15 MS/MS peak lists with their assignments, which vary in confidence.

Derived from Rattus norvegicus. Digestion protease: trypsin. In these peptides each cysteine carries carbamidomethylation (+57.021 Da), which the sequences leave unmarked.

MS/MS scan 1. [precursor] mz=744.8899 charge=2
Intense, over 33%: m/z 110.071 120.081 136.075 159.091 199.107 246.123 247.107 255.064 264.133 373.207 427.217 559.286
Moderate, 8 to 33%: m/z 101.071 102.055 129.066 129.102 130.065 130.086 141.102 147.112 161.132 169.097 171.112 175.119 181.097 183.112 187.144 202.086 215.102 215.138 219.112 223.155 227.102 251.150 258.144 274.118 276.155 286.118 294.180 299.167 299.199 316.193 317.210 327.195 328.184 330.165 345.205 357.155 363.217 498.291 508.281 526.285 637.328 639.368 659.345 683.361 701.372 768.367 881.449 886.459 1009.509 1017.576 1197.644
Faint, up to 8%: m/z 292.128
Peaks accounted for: 147.112 y1 +K, 276.155 y2 +E, 373.207 y3 +P, 559.286 y4 +W, 886.459 y7 +DVI, 1197.644 y10 +PTL, 292.128 b2 +QY, 129.102 y1-H2O, 130.086 y1-NH3, 258.144 y2-H2O, 274.118 b2-H2O, 101.071 a1, 264.133 a2, 328.184 internal LDV, 330.165 internal TLD, 427.217 internal PTLD, 526.285 internal PTLDV, 639.368 internal PTLDVI, 102.055 Imm-E, 136.075 Imm-Y, 159.091 Imm-W
Peptide: QYPTLDVIWPEK
Estimated confidence: almost certain, 99%
Competing matches: none in contention
Backbone bonds with an ion: 6 of 11
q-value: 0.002
Protein match: Interleukin-18-binding protein (Il18bp, F7F5P4)
Precursor neutral mass: 1487.765 Da

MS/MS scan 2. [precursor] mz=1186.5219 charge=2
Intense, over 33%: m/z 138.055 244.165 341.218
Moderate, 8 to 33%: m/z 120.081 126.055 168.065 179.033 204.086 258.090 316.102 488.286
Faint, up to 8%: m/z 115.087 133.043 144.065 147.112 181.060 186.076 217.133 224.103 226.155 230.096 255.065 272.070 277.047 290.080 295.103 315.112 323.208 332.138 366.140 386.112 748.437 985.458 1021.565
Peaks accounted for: 147.112 y1 +K, 244.165 y2 +P, 341.218 y3 +P, 488.286 y4 +F, 748.437 y6 +FI, 1021.565 y9 +SSV, 290.080 b2 +EC, 226.155 y2-H2O, 323.208 y3-H2O, 272.070 b2-H2O, 386.112 b3-H2O, 230.096 internal PC-CO, 258.090 internal PC, 315.112 internal PCG, 120.081 Imm-F, 133.043 Imm-C(cam)
Peptide: ECNPCGCTGSEVSSVFIFPPK
Estimated confidence: highly likely, 90%
Competing matches: none in contention
Backbone bonds with an ion: 7 of 20
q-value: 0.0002
Precursor neutral mass: 2371.029 Da

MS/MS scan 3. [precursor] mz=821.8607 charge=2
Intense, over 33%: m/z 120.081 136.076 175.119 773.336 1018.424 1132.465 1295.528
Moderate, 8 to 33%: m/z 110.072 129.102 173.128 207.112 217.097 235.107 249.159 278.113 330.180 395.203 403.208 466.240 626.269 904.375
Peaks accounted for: 175.119 y1 +R, 395.203 y3 +GY, 466.240 y4 +A, 626.269 y5 +C, 773.336 y6 +F, 904.375 y7 +M, 1018.424 y8 +N, 1132.465 y9 +N, 1295.528 y10 +Y, 235.107 b2 +FS, 217.097 b2-H2O, 330.180 b3-H2O, 207.112 a2, 278.113 internal YN, 120.081 Imm-F, 136.076 Imm-Y
Peptide: FSIYNNMFCAGYR
Estimated confidence: almost certain, 99%
Competing matches: none in contention
Backbone bonds with an ion: 10 of 12
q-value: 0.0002
Protein match: Coagulation factor IX (F9, P16296)
Precursor neutral mass: 1641.707 Da

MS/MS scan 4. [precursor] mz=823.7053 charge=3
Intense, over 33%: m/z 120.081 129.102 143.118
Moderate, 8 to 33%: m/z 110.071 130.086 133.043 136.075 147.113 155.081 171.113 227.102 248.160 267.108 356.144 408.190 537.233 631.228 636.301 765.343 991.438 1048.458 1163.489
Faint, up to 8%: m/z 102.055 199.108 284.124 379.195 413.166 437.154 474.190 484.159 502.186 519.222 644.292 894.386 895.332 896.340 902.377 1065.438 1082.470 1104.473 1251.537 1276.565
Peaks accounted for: 147.113 y1 +K, 248.160 y2 +T, 408.190 y3 +C, 537.233 y4 +E, 636.301 y5 +V, 765.343 y6 +E, 894.386 y7 +E, 991.438 y8 +P, 1048.458 y9 +G, 1163.489 y10 +D, 1276.565 y11 +L, 171.113 b2 +AV, 902.377 b8, 1065.438 b9 +Y, 129.102 y1-H2O, 130.086 y1-NH3, 519.222 y4-H2O, 143.118 a2, 155.081 internal GP, 199.108 internal PE-CO, 227.102 internal PE, 267.108 internal HE, 284.124 internal GPE, 356.144 internal PEE, 413.166 internal GPEE, 484.159 internal GCHE, 502.186 internal FGCH, 102.055 Imm-E, 110.071 Imm-H, 120.081 Imm-F, 133.043 Imm-C(cam), 136.075 Imm-Y
Peptide: AVFGCHETYKLDGPEEVECTK
Estimated confidence: almost certain, 99%
Competing matches: none in contention
Backbone bonds with an ion: 14 of 20
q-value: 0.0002
Protein match: Beta-2-glycoprotein 1 (Apoh, P26644)
Precursor neutral mass: 2468.094 Da

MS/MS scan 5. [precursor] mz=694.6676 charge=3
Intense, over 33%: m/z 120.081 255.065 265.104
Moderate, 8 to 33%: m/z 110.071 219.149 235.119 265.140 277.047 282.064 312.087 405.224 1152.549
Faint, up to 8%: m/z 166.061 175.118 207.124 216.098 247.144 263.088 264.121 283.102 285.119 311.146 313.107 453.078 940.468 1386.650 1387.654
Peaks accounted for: 175.118 y1 +R, 940.468 y7, 1152.549 y9 +PD, 1386.650 y11 +PH, 247.144 b2 +FV, 219.149 a2, 110.071 Imm-H, 120.081 Imm-F, 1387.654 y11 iso1
Peptide: FVSQSFPHPDYNPFLMR
Estimated confidence: highly likely, 90%
Competing matches: none in contention
Backbone bonds with an ion: 5 of 16
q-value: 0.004
Protein match: tissue kallikrein (Klk1c4, A0A8I6GHE1)
Precursor neutral mass: 2080.981 Da

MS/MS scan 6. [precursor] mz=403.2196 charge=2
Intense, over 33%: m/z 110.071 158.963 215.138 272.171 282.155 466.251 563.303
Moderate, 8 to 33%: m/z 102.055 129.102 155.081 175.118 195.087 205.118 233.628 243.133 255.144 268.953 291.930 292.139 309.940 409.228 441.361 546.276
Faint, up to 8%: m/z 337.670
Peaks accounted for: 175.118 y1 +R, 272.171 y2 +P, 409.228 y3 +H, 466.251 y4 +G, 233.628 y4++, 563.303 y5 +P, 282.155 y5++, 243.133 b2 +LE, 255.144 y2-NH3, 546.276 y5-NH3, 337.670 y6-H2O++, 215.138 a2, 155.081 internal PG, 195.087 internal GH, 292.139 internal PGH, 102.055 Imm-E, 110.071 Imm-H
Peptide: LEPGHPR
Estimated confidence: almost certain, 99%
Competing matches: none in contention
Backbone bonds with an ion: 5 of 6
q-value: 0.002
Precursor neutral mass: 804.425 Da

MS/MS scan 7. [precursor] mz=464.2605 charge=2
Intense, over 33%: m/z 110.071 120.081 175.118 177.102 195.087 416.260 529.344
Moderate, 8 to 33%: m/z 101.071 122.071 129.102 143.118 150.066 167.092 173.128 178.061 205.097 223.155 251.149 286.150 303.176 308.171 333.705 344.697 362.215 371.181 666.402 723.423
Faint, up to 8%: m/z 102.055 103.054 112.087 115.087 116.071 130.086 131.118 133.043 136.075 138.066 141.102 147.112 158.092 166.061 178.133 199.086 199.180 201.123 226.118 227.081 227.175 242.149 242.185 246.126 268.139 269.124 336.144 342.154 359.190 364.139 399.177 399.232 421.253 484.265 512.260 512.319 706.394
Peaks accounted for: 175.118 y1 +R, 303.176 y2 +Q, 416.260 y3 +L, 529.344 y4 +L, 666.402 y5 +H, 333.705 y5++, 723.423 y6 +G, 362.215 y6++, 205.097 b2 +GF, 399.177 b4 +GH, 512.260 b5 +L, 158.092 y1-NH3, 286.150 y2-NH3, 399.232 y3-NH3, 512.319 y4-NH3, 706.394 y6-NH3, 177.102 a2, 371.181 a4, 484.265 a5, 167.092 internal GH-CO, 195.087 internal GH, 199.180 internal LL-CO, 223.155 internal HL-CO, 227.175 internal LL, 242.149 internal LQ, 251.149 internal HL, 308.171 internal GHL, 342.154 internal FGH, 421.253 internal GHLL, 101.071 Imm-Q, 110.071 Imm-H, 112.087 Imm-R-NH3, 120.081 Imm-F
Peptide: GFGHLLQR
Estimated confidence: almost certain, 99%
Competing matches: none in contention
Backbone bonds with an ion: 6 of 7
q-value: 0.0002
Precursor neutral mass: 926.506 Da

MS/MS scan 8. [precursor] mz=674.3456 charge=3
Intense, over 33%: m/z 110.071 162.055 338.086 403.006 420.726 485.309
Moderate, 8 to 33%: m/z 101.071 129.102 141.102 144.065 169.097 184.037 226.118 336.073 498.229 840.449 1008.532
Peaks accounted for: 485.309 y4, 840.449 y7 +PEE, 420.726 y7++, 1008.532 y9 +PA, 129.102 y1-H2O, 498.229 internal PQSNA, 101.071 Imm-Q
Peptide: DTPQSNAVSIPAPEEPQLK
Estimated confidence: about even, 60%
Competing matches: none in contention
Precursor neutral mass: 2020.015 Da

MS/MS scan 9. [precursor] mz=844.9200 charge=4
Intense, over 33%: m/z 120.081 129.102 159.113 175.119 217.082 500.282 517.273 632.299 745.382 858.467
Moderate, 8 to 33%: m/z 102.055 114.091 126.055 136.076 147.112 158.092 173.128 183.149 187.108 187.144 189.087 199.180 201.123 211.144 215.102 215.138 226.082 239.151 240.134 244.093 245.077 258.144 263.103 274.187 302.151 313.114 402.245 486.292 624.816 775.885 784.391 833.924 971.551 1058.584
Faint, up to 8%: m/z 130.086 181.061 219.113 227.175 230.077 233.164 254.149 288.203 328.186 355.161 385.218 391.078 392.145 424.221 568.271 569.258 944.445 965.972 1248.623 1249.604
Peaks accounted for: 175.119 y1 +R, 288.203 y2 +I, 402.245 y3 +N, 517.273 y4 +D, 632.299 y5 +D, 745.382 y6 +L, 858.467 y7 +L, 971.551 y8 +L, 1058.584 y9 +S, 158.092 y1-NH3, 385.218 y3-NH3, 239.151 b2-H2O, 240.134 b2-NH3, 120.081 b2-H2O++, 355.161 b3-NH3, 568.271 b5-H2O, 569.258 b5-NH3, 1248.623 b10-H2O, 1249.604 b10-NH3, 624.816 b10-H2O++, 784.391 b13-H2O++, 833.924 b14-H2O++, 173.128 internal TV-CO, 187.108 internal DV-CO, 189.087 internal ES-CO, 199.180 internal LL-CO, 201.123 internal TV, 215.102 internal DV, 217.082 internal ES, 219.113 internal FA, 226.082 internal EN-H2O, 227.175 internal LL, 230.077 internal DN, 244.093 internal EN, 245.077 internal DE, 258.144 internal KE, 263.103 internal FD, 392.145 internal FDE, 424.221 internal FYL, 102.055 Imm-E, 136.076 Imm-Y
Peptide: QKDVDKEFYLFATVFDENESLLLDDNIR
Estimated confidence: highly likely, 90%
Competing matches: none in contention
Backbone bonds with an ion: 9 of 27
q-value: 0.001
Protein match: Ceruloplasmin (Cp, P13635)
Precursor neutral mass: 3375.651 Da

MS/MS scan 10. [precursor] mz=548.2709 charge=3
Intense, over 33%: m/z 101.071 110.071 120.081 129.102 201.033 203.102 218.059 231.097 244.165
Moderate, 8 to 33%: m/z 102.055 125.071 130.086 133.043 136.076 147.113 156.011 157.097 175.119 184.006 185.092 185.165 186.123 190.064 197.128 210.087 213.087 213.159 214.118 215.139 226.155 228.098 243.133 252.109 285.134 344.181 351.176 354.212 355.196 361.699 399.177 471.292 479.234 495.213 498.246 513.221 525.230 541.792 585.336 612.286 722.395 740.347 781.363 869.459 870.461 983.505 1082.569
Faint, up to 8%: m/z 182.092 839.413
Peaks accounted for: 147.113 y1 +K, 244.165 y2 +P, 471.292 y4 +VQ, 585.336 y5 +N, 722.395 y6 +H, 361.699 y6++, 869.459 y7 +F, 983.505 y8 +N, 1082.569 y9 +V, 541.792 y9++, 218.059 b2 +GC, 129.102 y1-H2O, 130.086 y1-NH3, 226.155 y2-H2O, 354.212 y3-H2O, 355.196 y3-NH3, 190.064 a2, 344.181 internal TEI, 351.176 internal HNV, 399.177 internal NFH, 479.234 internal HNVQ, 498.246 internal VNFH, 513.221 internal NFHN, 101.071 Imm-Q, 102.055 Imm-E, 110.071 Imm-H, 120.081 Imm-F, 133.043 Imm-C(cam), 870.461 y7 iso1
Peptide: GCTEIVNFHNVQPK
Estimated confidence: almost certain, 99%
Competing matches: none in contention
Backbone bonds with an ion: 9 of 13
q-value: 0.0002
Precursor neutral mass: 1641.791 Da

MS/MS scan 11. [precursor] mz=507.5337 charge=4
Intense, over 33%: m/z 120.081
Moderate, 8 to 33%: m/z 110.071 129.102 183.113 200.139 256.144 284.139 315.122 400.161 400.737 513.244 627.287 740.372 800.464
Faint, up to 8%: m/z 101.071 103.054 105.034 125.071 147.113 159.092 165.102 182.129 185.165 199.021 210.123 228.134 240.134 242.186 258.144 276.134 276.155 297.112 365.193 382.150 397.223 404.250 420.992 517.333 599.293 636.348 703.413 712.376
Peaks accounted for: 147.113 y1 +K, 276.155 y2 +E, 404.250 y3 +K, 517.333 y4 +L, 703.413 y5 +W, 800.464 y6 +P, 400.737 y6++, 400.161 b3 +DFH, 513.244 b4 +I, 627.287 b5 +N, 740.372 b6 +L, 129.102 y1-H2O, 258.144 y2-H2O, 382.150 b3-H2O, 599.293 a5, 712.376 a6, 200.139 internal IN-CO, 228.134 internal IN, 242.186 internal LK, 256.144 internal PW-CO, 276.134 internal FQ, 284.139 internal PW, 365.193 internal HIN, 397.223 internal LPW, 101.071 Imm-Q, 110.071 Imm-H, 120.081 Imm-F, 159.092 Imm-W
Peptide: DFHINLFQVLPWLKEK
Estimated confidence: almost certain, 99%
Competing matches: none in contention
Backbone bonds with an ion: 10 of 15
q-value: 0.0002
Precursor neutral mass: 2026.106 Da

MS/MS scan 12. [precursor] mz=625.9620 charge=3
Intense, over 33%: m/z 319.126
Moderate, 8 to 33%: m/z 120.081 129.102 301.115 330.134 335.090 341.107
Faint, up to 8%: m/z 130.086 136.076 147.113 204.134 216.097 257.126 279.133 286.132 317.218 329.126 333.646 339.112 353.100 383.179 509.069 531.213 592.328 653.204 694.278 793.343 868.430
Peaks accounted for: 147.113 y1 +K, 204.134 y2 +G, 317.218 y3 +L, 592.328 y6 +SST, 531.213 b5, 694.278 b6 +Y, 793.343 b7 +V, 129.102 y1-H2O, 130.086 y1-NH3, 120.081 Imm-F, 136.076 Imm-Y
Peptide: DSGRDYVSQFESSTLGK
Estimated confidence: almost certain, 99%
Competing matches: none in contention
Backbone bonds with an ion: 7 of 16
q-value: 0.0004
Protein match: Apolipoprotein A-I (Apoa1, P04639)
Precursor neutral mass: 1874.864 Da

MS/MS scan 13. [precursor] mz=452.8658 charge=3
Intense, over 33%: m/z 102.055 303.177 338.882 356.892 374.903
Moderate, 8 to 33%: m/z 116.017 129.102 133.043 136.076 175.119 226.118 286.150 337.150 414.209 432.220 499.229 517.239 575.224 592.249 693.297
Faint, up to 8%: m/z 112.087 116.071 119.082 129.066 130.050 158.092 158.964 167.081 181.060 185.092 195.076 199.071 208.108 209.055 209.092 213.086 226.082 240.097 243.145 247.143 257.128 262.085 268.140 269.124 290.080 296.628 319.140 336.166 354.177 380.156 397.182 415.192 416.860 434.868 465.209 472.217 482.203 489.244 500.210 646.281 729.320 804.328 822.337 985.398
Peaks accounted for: 175.119 y1 +R, 303.177 y2 +Q, 432.220 y3 +E, 592.249 y4 +C, 296.628 y4++, 693.297 y5 +T, 822.337 y6 +E, 985.398 y7 +Y, 158.092 y1-NH3, 286.150 y2-NH3, 414.209 y3-H2O, 415.192 y3-NH3, 575.224 y4-NH3, 804.328 y6-H2O, 226.082 b2-H2O, 354.177 b3-H2O, 517.239 b4-H2O, 646.281 b5-H2O, 102.055 a1, 112.087 Imm-R-NH3, 133.043 Imm-C(cam), 136.076 Imm-Y
Peptide: ENKYETCEQR
Estimated confidence: almost certain, 99%
Competing matches: none in contention
Backbone bonds with an ion: 7 of 9
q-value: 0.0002
Precursor neutral mass: 1355.576 Da

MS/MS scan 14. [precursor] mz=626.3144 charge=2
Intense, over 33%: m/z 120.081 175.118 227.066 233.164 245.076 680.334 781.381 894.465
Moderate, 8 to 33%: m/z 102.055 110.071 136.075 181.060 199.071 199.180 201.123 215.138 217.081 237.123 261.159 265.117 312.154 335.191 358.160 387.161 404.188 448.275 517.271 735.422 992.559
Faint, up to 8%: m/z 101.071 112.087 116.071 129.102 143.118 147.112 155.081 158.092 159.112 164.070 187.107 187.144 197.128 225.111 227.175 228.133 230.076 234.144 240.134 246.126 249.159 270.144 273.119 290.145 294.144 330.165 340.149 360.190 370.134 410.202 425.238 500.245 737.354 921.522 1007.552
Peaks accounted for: 175.118 y1 +R, 290.145 y2 +D, 404.188 y3 +N, 517.271 y4 +L, 680.334 y5 +Y, 781.381 y6 +T, 894.465 y7 +I, 1007.552 y8 +I, 245.076 b2 +ED, 358.160 b3 +I, 158.092 y1-NH3, 273.119 y2-NH3, 387.161 y3-NH3, 500.245 y4-NH3, 227.066 b2-H2O, 340.149 b3-H2O, 102.055 a1, 217.081 a2, 330.165 a3, 187.144 internal IT-CO, 197.128 internal IT-H2O, 199.180 internal II-CO, 215.138 internal IT, 227.175 internal II, 228.133 internal LN, 230.076 internal ND, 237.123 internal TY-CO, 265.117 internal TY, 112.087 Imm-R-NH3, 136.075 Imm-Y
Peptide: EDIITYLNDR
Estimated confidence: almost certain, 99%
Competing matches: none in contention
Backbone bonds with an ion: 8 of 9
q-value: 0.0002
Precursor neutral mass: 1250.614 Da

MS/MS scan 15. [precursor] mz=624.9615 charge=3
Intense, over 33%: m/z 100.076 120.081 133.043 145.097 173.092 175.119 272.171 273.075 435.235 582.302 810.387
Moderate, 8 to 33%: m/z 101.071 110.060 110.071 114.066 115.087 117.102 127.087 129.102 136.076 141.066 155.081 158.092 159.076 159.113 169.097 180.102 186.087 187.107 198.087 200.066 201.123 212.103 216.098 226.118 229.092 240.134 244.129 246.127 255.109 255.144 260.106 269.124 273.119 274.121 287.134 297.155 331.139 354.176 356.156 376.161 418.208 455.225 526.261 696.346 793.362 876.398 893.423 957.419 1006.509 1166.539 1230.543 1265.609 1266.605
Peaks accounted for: 175.119 y1 +R, 272.171 y2 +P, 435.235 y3 +Y, 582.302 y4 +F, 696.346 y5 +N, 810.387 y6 +N, 957.419 y7 +M[Oxidation], 1230.543 y9 +CL, 173.092 b2 +AT, 287.134 b4 +GG, 158.092 y1-NH3, 255.144 y2-NH3, 418.208 y3-NH3, 793.362 y6-NH3, 893.423 y7-CH4SO, 1006.509 y8-CH4SO, 1166.539 y9-CH4SO, 1265.609 y10-CH4SO, 155.081 b2-H2O, 212.103 b3-H2O, 269.124 b4-H2O, 526.261 b7-H2O, 145.097 a2, 141.066 internal TG-H2O, 159.076 internal TG, 159.113 internal SV-CO, 169.097 internal SV-H2O, 186.087 internal GGA, 187.107 internal SV, 198.087 internal TGG-H2O, 216.098 internal TGG, 229.092 internal NN, 246.127 internal CL-CO, 260.106 internal VC, 273.119 internal GGAS, 274.121 internal CL, 376.161 internal NNF, 120.081 Imm-F, 133.043 Imm-C(cam), 136.076 Imm-Y, 1266.605 y10-CH4SO iso1
Peptide: ATGGASVVCLM[Oxidation]NNFYPR
Estimated confidence: almost certain, 99%
Competing matches: none in contention
Backbone bonds with an ion: 10 of 16
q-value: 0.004
Precursor neutral mass: 1871.863 Da